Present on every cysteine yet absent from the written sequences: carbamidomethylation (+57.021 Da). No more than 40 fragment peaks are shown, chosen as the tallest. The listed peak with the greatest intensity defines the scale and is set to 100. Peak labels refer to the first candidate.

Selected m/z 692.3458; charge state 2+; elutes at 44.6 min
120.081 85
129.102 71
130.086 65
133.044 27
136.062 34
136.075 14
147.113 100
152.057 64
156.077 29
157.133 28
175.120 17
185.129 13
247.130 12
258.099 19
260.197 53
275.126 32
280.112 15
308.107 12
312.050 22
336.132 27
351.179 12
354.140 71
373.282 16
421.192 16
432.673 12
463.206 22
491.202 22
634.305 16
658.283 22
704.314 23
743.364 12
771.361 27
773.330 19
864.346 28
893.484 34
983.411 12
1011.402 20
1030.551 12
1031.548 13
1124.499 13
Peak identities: 147.113 is y(1) | 260.197 is y(2) | 373.282 is y(3) | 893.484 is y(8) | 1030.551 is y(9) | 354.140 is b(3) | 491.202 is b(4) | 704.314 is b(7) | 864.346 is b(8) | 432.673 is b(8)^2 | 1011.402 is b(9) | 1124.499 is b(10) | 129.102 is y(1)-H2O | 130.086 is y(1)-NH3 | 336.132 is b(3)-H2O | 463.206 is a(4) | 983.411 is a(9) | 247.130 is int HH-CO | 275.126 is int HH | 280.112 is int CF-CO | 308.107 is int CF | 351.179 is int HGGV | 421.192 is int CFL | 120.081 is imm. F | 133.044 is imm. C(cam) | 1031.548 is y(9)+i
Call: TDHHGGVCFLIK
Chance of being right: 99%
Modified residues: only the fixed ones; Calculated mass: 1382.6765 Da; Intensity explained: 71%; Backbone bonds with an ion: 7 of 11; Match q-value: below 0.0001; Stretches of unproven order: T1-H3, G5-V7

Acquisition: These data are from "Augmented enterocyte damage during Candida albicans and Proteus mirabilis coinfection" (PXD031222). The study's record names Candida albicans and Proteus mirabilis HI4320. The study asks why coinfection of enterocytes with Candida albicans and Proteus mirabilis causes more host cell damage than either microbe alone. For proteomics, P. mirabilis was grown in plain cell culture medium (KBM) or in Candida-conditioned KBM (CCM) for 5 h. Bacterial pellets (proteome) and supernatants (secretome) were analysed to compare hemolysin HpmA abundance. Experimental condition: strain: HI4320; medium: KBM cell culture medium; treatment: none (unconditioned medium); time: 5 h. The proteins underwent trypsin digestion. Source instrument: Q Exactive HF.